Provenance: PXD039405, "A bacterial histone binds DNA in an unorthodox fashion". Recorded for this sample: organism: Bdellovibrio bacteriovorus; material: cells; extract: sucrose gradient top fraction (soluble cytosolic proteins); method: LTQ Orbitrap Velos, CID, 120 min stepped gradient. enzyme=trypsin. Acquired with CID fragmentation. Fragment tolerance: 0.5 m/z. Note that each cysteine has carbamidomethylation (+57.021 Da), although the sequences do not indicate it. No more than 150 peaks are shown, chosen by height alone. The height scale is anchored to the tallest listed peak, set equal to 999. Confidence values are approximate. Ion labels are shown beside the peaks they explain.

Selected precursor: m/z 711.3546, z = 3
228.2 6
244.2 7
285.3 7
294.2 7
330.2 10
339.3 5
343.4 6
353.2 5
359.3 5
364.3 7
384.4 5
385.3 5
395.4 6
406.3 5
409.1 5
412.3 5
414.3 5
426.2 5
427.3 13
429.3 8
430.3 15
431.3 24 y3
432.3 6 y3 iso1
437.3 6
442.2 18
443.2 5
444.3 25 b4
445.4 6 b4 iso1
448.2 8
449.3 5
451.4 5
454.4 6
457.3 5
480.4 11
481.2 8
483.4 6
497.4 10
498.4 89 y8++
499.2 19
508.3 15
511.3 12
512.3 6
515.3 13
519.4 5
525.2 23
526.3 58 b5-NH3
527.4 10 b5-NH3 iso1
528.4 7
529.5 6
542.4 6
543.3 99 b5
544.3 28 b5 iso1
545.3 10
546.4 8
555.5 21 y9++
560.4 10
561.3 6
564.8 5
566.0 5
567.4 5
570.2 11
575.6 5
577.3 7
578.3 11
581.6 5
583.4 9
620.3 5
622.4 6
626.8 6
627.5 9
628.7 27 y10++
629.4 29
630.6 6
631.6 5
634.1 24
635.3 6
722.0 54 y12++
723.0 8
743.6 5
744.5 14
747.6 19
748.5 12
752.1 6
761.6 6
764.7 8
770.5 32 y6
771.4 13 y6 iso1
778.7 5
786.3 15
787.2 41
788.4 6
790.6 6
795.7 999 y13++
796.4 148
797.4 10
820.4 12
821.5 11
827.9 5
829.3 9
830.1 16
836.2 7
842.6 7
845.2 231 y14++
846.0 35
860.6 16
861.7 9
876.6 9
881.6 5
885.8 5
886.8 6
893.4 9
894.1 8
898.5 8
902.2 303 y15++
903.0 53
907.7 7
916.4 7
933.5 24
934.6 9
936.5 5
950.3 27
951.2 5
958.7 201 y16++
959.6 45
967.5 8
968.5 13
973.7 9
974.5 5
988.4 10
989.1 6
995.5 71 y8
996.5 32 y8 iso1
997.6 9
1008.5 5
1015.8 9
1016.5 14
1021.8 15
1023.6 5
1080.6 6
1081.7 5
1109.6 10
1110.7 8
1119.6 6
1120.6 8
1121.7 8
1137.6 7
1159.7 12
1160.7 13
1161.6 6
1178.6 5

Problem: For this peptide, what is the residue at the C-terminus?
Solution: Lysine, K.

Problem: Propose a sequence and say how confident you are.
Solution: TDLNVFADFNPQLPEHFK
Estimated probability: 99%
Could also be: none close

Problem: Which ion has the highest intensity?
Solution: m/z 795.7 is y13++: the last 13 residues (FADFNPQLPEHFK), charge 2+.

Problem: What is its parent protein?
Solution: Sugar kinase (B9G79_14790, A0A1Z3NBE3, Bdellovibrio bacteriovorus), residues 97 to 114.

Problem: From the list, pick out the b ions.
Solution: b4 and b5.